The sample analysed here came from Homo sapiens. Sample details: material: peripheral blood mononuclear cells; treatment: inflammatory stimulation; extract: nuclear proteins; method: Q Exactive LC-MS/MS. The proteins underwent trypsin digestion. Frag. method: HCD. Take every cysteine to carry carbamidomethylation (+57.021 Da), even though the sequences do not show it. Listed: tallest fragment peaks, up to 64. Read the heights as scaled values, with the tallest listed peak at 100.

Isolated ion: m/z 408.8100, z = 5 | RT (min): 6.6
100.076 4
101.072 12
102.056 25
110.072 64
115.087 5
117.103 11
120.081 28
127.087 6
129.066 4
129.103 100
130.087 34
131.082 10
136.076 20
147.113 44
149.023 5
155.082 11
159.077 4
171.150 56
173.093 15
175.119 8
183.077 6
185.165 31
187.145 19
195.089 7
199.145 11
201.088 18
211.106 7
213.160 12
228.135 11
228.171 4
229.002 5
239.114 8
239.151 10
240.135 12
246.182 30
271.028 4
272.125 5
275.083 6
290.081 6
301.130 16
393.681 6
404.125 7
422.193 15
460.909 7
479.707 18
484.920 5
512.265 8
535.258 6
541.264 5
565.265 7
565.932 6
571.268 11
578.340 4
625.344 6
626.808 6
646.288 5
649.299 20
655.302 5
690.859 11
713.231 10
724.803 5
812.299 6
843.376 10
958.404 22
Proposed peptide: IVVQKYHTIN(deam)GHNCEVK
Conf.: 90%
Monoisotopic mass: 2039.0258 Da | Stretches of unproven order: I1-V2, V3-Y6, H7-I9, C14-E15
Peak identities: 147.113 [y1]; 246.182 [y2]; 535.258 [y4]; 649.299 [y5]; 393.681 [y6^2+]; 843.376 [y7]; 422.193 [y7^2+]; 958.404 [y8]; 479.707 [y8^2+]; 655.302 [y11^2+]; 213.160 [b2]; 129.103 [y1-H2O]; 130.087 [y1-NH3]; 228.171 [y2-H2O]; 185.165 [a2]; 404.125 [internal NCE]; 101.072 [immonium Q]; 102.056 [immonium E]; 110.072 [immonium H]; 136.076 [immonium Y]